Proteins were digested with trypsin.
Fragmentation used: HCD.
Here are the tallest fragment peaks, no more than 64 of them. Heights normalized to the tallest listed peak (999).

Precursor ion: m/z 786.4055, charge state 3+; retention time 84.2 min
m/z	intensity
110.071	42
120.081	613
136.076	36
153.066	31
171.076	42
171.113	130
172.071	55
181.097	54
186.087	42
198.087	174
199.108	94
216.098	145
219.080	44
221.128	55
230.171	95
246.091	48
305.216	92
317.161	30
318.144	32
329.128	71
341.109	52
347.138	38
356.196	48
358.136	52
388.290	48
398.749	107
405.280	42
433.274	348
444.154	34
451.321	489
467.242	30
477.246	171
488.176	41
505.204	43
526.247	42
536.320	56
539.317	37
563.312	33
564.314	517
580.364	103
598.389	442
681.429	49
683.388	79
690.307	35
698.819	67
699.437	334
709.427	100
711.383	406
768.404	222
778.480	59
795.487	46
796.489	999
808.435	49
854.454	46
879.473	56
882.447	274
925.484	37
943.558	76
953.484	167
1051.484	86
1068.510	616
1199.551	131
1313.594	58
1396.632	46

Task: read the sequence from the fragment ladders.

The precursor appears at m/z 786.4055 with charge 3+; its neutral mass is 2356.195 Da.

The y ions, taken from the C-terminus, build up from water plus a proton (19.018):
y1 451.321: +432.303 = K(+304.21)
y2 598.389: +147.068 = F
y3 699.437: +101.048 = T
y4 796.489: +97.052 = P
y5 943.558: +147.069 = F
Going from the last y ion to the whole peptide (MH+): 1413.64 = an unassigned stretch

b series from the N-terminal end, starting value H+ (1.007):
b1 433.274: +432.267 = Q with the terminal +304.21
b2 564.314: +131.040 = M
b3 711.383: +147.069 = F
b4 768.404: +57.021 = G
b5 882.447: +114.043 = N
b6 953.484: +71.037 = A
b7 1068.510: +115.026 = D
b8 1199.551: +131.041 = M
b9 1313.594: +114.043 = N

The complement of y 943.558 lies 101.06 from b 1313.594: T

Answer: the peptide is [TMTpro]-QMFGNADMNTFPTFK[TMTpro], with calculated mass 2356.184 Da.

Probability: 0.99
Interpreted peaks: imm. F at 120.081, PT-CO internal at 171.113, GN internal at 172.071, PT-H2O internal at 181.097, NA internal at 186.087, NT-H2O internal at 198.087, PT internal at 199.108, NT internal at 216.098, MN internal at 246.091, intact tag at 305.216, MNT-H2O internal at 329.128, MNT internal at 347.138, GNAD internal at 358.136, y4++ at 398.749, a1 at 405.280, b1 at 433.274, y1 at 451.321, a2 at 536.320, b2 at 564.314, y2 at 598.389, y3-H2O at 681.429, a3 at 683.388, y3 at 699.437, b3 at 711.383, b4 at 768.404, y4-H2O at 778.480, y4 at 796.489, a5 at 854.454, b5 at 882.447, a6 at 925.484, y5 at 943.558, b6 at 953.484, b7-NH3 at 1051.484, b7 at 1068.510, b8 at 1199.551, b9 at 1313.594, b10-H2O at 1396.632